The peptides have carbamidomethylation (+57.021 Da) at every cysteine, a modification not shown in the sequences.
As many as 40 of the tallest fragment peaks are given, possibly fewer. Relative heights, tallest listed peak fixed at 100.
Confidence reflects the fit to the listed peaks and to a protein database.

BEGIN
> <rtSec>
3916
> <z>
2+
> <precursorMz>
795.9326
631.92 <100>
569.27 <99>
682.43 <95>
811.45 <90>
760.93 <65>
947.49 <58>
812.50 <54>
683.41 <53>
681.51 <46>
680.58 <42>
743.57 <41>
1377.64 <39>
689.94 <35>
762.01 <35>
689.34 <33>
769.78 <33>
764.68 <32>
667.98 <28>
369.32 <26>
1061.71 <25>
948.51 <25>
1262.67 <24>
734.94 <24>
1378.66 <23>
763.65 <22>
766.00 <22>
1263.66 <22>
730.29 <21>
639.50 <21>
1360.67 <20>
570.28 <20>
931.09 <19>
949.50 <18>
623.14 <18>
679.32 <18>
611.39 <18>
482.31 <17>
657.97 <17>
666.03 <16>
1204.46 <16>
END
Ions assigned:
  369.32 y3
  482.31 y4
  569.27 y5
  570.28 y5 isotope
  631.92 y11^2+
  682.43 y6
  683.41 y6 isotope
  689.34 y12^2+
  811.45 y7
  812.50 y7 isotope
  947.49 y8
  948.51 y8 isotope
  1061.71 y9
  1204.46 b11-H2O
  1262.67 y11
  1263.66 y11 isotope
  1360.67 y12-NH3
  1377.64 y12
  1378.66 y12 isotope
Ranking:
1. NVDSNNK(+8.01)ELSIAIR(+10.01) (99%)
PTMs: a heavy SILAC label on K7 and a heavy SILAC label on R14
Formula: C53[13C]12H113N15[15N]6O24
Organism: Homo sapiens
Observed mass: 1589.851 Da
Order taken from the database: N1-V2, S4-N5, A12-R14

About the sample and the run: This sample is of Homo sapiens origin. Sample conditions: strain: RPE-1; material: cell lysate; extract: GFP nanotrap immunoprecipitation; silac channels: GFP (light), GFP-SNX3 (medium), GFP-SNX12 (heavy). Digestion enzyme: trypsin. Instrument: LTQ Orbitrap Velos (fragmentation by CID). Low-resolution MS/MS; allow 0.5 m/z on fragment masses.